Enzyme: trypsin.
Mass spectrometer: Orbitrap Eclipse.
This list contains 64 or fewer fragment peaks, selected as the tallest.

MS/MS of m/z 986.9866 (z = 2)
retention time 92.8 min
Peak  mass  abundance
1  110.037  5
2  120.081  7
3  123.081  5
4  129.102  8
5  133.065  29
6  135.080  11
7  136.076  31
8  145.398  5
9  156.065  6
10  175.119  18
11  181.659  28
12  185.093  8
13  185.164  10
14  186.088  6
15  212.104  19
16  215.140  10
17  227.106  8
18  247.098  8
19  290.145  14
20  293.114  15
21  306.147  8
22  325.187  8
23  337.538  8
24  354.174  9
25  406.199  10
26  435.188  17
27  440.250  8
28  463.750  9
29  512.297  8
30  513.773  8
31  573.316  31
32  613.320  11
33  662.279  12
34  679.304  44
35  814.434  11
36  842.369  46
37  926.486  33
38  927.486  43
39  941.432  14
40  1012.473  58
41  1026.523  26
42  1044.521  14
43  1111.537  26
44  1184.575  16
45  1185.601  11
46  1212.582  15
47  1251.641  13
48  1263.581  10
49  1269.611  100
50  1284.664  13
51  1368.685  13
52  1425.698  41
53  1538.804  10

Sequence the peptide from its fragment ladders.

From precursor m/z 986.9866 and charge 2+, the neutral mass comes to 1971.959 Da.

y ladder, read from the C-terminal end, beginning with water plus a proton (19.018):
y1 175.119: +156.101 = R
y2 290.145: +115.026 = D
y? 679.304: +389.159 = residues not identified by this step
y? 842.369: +163.065 = Y
y? 941.432: +99.063 = V
y? 1012.473: +71.041 = A
y? 1111.537: +99.064 = V
y? 1212.582: +101.045 = T
y? 1269.611: +57.029 = G
y? 1368.685: +99.074 = V
y? 1425.698: +57.013 = G
Delta (MH+ - last y): 547.27 = residues not identified by this step

b series, read from the N-terminus, starting from a proton (1.007):
b? 306.147: +305.140 = residues not identified by this step
b? 435.188: +129.041 = E

b 435.188 plus y 1425.698 differs from the neutral mass plus two protons by 113.09 = L/I

Sequence with mass gaps: {305.140}ELGVGTVAVY{389.159}DR. Each L may be isoleucine.

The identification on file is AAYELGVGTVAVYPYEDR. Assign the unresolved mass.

305.140 Da is AAY, whose residues add up to 305.138.
389.159 Da is PYE, whose residues add up to 389.159.
Its calculated mass is 1971.958 Da, and the precursor gives 1971.959.

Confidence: 99%
Fragment ions: Y immonium (136.076); y(1) (175.119); y(2) (290.145); internal-YE (293.114); b(3) (306.147); internal-YEL (406.199); b(4) (435.188); y(5)-NH3 (662.279); y(5) (679.304); y(6) (842.369); y(7) (941.432); y(8) (1012.473); y(9) (1111.537); y(10) (1212.582); y(11) (1269.611); y(12) (1368.685); y(13) (1425.698); y(14) (1538.804)